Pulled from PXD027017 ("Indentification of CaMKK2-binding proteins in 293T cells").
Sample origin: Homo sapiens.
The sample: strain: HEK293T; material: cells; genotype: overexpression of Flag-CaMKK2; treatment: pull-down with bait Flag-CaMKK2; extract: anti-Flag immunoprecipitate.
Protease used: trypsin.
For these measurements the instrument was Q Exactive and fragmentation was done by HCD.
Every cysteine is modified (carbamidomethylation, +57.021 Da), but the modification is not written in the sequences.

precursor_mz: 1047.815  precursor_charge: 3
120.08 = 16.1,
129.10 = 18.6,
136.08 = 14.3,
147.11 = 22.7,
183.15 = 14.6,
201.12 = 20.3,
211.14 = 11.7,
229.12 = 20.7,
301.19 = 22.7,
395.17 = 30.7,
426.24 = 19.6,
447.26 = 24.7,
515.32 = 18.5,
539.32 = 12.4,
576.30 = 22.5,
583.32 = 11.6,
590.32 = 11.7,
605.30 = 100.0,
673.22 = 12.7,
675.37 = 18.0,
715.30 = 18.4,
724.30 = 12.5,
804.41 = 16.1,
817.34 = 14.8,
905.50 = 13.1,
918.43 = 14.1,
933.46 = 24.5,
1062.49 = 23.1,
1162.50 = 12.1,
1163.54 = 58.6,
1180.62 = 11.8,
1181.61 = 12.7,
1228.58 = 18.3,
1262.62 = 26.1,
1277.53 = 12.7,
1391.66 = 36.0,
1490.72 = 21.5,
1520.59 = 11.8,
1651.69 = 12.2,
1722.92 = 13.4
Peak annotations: 129.10: y1-H2O, 147.11: y1, 183.15: internal-PL-CO, 201.12: internal-VT, 211.14: internal-PL, 229.12: internal-VE, 395.17: b4, 447.26: y4, 576.30: y5, 605.30: b6, 675.37: y6, 804.41: y7, 817.34: b15-H2O²⁺, 918.43: b9, 933.46: y8, 1062.49: y9, 1162.50: b11, 1163.54: y10, 1262.62: y11, 1277.53: b12, 1391.66: y12, 1490.72: y13, 1520.59: b14-H2O, 1651.69: b15
Ranked matches:
* HGAEPLPSEDEN[Deamidated]CTLVEVTEEEVENSVK	90%
* HGAEPLPSEDENCTLVEVTEEEVENSVK at M+1	5%
Modifications: deamidation on N12 | Elemental formula: C130H205N33O55S | Calculated monoisotopic mass: 3140.3979 Da | Bonds covered: 16 of 27